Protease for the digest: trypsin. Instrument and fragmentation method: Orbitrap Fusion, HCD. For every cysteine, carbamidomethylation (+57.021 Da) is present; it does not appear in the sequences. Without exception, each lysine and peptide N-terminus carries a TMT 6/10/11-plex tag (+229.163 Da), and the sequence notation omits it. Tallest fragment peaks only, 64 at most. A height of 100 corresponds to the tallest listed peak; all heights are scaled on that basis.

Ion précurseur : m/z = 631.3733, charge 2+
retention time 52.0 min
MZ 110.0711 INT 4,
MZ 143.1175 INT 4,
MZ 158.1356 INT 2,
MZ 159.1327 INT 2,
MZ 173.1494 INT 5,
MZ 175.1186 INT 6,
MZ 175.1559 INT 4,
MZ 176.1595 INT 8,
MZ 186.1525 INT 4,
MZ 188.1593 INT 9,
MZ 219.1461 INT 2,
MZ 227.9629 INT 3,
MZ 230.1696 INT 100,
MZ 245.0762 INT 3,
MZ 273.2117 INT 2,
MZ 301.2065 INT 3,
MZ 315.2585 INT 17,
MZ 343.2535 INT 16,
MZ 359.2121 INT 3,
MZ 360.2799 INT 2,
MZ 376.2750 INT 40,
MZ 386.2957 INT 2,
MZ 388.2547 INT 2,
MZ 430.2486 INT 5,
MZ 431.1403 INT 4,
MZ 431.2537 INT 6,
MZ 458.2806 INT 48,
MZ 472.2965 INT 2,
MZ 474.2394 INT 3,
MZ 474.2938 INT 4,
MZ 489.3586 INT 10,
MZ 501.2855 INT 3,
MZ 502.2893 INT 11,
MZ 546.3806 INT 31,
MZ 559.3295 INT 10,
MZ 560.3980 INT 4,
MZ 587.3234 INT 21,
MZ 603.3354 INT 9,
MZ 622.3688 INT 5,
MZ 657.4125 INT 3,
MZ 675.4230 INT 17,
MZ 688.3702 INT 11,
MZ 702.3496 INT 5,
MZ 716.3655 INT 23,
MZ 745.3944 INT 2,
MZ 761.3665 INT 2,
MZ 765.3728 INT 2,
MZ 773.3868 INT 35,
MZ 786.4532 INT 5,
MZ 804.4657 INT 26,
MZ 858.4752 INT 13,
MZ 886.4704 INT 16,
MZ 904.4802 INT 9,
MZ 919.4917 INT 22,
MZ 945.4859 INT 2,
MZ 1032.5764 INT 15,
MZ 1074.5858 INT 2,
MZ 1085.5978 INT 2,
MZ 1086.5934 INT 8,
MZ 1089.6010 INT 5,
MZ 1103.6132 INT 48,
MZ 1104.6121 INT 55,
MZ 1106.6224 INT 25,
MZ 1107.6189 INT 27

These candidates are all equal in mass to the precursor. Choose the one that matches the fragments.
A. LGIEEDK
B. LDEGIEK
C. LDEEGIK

C
b and y ions with a match: 4 for A, 8 for B and 12 for C.

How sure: 0.99
Marked peaks: 230.17 = intact tag, 245.08 = int. DE, 315.26 = a(1), 343.25 = b(1), 376.28 = y(1), 431.14 = int. DEEG, 458.28 = b(2), 489.36 = y(2), 546.38 = y(3), 559.33 = a(3), 587.32 = b(3), 622.37 = prec-18^2+, 657.41 = y(4)-18, 675.42 = y(4), 688.37 = a(4), 716.37 = b(4), 745.39 = a(5), 773.39 = b(5), 786.45 = y(5)-18, 804.47 = y(5), 858.48 = a(6), 886.47 = b(6), 919.49 = y(6)